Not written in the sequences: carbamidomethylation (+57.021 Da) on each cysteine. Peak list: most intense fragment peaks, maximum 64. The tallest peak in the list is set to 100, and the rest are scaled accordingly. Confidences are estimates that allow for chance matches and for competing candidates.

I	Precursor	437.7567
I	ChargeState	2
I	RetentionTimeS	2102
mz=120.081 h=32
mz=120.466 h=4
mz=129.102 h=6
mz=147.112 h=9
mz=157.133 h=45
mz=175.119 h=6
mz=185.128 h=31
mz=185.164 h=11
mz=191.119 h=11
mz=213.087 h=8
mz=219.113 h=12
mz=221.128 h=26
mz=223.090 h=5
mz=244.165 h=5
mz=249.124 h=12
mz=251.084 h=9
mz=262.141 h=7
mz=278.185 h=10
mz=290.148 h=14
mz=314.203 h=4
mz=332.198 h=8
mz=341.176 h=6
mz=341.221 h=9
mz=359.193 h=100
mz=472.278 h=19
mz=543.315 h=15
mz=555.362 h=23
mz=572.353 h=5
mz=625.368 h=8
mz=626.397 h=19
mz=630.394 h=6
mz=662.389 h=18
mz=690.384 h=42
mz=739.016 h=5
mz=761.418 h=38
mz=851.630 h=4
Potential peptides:
1) IAFALPDK	secure, 99%
PTMs: none; Calculated monoisotopic mass: 873.4960 Da; Observed mass: 873.499 Da; Order not shown by the fragments: none
Fragment annotation: 120.081 immonium F; 129.102 y1-H2O; 147.112 y1; 157.133 a2; 185.128 b2; 191.119 int. AF-CO; 213.087 int. PD; 219.113 int. AF; 262.141 y2; 290.148 int. AFA; 332.198 b3; 359.193 y3; 472.278 y4; 543.315 y5; 690.384 y6; 761.418 y7

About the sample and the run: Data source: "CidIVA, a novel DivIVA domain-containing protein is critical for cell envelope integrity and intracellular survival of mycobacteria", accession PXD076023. Conditions of this sample: organism: Mycobacterium smegmatis; material: cell lysate immunoprecipitate; treatment: anti-FLAG pull-down; time: 12 h growth. Digestion enzyme: trypsin. MS/MS on orbitrap, fragmentation by HCD.